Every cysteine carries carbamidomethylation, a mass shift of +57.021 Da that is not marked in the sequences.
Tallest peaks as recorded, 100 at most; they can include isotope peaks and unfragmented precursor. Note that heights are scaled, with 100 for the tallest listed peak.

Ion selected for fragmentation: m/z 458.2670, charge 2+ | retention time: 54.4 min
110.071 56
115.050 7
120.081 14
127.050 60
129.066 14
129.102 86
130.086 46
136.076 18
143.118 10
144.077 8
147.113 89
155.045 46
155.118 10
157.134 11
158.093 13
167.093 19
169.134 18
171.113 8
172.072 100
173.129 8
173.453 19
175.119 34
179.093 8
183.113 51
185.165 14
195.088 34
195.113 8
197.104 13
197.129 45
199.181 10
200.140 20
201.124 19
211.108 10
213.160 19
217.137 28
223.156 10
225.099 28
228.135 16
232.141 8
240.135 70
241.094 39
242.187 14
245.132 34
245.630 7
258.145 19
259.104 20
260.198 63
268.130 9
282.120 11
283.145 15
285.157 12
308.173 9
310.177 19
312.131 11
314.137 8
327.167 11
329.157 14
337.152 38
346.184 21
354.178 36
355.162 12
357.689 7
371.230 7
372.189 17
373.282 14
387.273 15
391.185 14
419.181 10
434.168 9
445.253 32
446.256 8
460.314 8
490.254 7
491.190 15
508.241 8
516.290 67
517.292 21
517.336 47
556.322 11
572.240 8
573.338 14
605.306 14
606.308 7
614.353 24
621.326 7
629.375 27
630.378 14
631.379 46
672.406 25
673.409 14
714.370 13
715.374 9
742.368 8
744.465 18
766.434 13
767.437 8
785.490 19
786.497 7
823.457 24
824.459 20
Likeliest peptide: GNLNGSILK
Confidence: confident, 99%
Modified residues: none | Molecular formula: C39H70N12O13 | Monoisotopic mass: 914.5185 Da | Error: +1.0 ppm | Explained intensity: 37% | Source protein: Fe(3+) ions import ATP-binding protein FbpC (fbpC, Q8RGC8) | Residues: 243-251 | Protein's organism: Fusobacterium nucleatum | Measured neutral mass: 914.519 Da | Order not shown by the fragments: G1-N2
Identified fragments: y(1) (147.113); y(2) (260.198); y(3) (373.282); y(4) (460.314); y(5) (517.336); y(6) (631.379); y(7) (744.465); b(2) (172.072); b(3) (285.157); y(1)-H2O (129.102); y(1)-NH3 (130.086); y(2)-H2O (242.187); y(6)-NH3 (614.353); b(2)-NH3 (155.045); b(3)-NH3 (268.130); a(2) (144.077); int. GSI-H2O (240.135); int. NGS-H2O (241.094); int. GSI (258.145); int. NGS (259.104); int. GSIL (371.230); int. LNGS (372.189)

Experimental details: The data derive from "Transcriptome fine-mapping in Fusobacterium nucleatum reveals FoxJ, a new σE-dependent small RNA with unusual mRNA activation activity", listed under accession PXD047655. Sample: Fusobacterium nucleatum subsp. nucleatum ATCC 23726. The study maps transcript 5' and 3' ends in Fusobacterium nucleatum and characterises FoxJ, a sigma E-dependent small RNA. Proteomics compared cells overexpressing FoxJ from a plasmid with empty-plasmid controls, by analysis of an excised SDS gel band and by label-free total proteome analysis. Conditions of this sample: strain: ATCC 23726; material: cells; genome: NZ_CP028109.1. Protease: trypsin. The spectra come from Orbitrap Fusion, and fragmentation was by HCD.